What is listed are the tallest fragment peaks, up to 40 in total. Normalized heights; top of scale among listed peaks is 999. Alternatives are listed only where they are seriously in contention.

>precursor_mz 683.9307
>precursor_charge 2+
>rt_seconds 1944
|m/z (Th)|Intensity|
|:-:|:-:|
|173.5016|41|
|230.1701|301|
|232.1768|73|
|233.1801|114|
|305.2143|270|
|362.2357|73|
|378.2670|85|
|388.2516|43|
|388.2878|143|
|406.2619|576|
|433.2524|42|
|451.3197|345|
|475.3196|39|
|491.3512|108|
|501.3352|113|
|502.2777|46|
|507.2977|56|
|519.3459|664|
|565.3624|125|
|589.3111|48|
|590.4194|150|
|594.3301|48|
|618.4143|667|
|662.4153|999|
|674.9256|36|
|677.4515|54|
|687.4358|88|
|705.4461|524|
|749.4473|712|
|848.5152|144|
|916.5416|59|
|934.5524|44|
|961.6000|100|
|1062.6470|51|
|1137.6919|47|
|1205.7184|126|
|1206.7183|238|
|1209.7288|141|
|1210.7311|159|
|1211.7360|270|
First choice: [TMTpro]-TLVSPNK[TMTpro] [firm]
Mods: a TMTpro tag on the N-terminus and a TMTpro tag on K7 | Molecular formula: C49[13C]14H109N11[15N]4O17 | Bonds covered: 6 of 6 | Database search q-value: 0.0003 | From protein: Breast carcinoma-amplified sequence 1 homolog (Bcas1, Q3ZB98) | Residues the ladder does not order: none
Assignments: 305.21 -> tag ion | 378.27 -> a(1) | 406.26 -> b(1) | 451.32 -> y(1) | 491.35 -> a(2) | 501.34 -> b(2)-H2O | 519.35 -> b(2) | 565.36 -> y(2) | 590.42 -> a(3) | 618.41 -> b(3) | 662.42 -> y(3) | 674.93 -> p-H2O^2 | 677.45 -> a(4) | 687.44 -> b(4)-H2O | 705.45 -> b(4) | 749.45 -> y(4) | 848.52 -> y(5) | 916.54 -> b(6) | 961.60 -> y(6)

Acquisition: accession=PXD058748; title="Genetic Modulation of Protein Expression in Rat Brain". The sample was prepared from Rattus norvegicus. The sample: material: whole brain. Enzyme used for proteolysis: trypsin. Note that the data were acquired on Orbitrap Fusion with HCD fragmentation.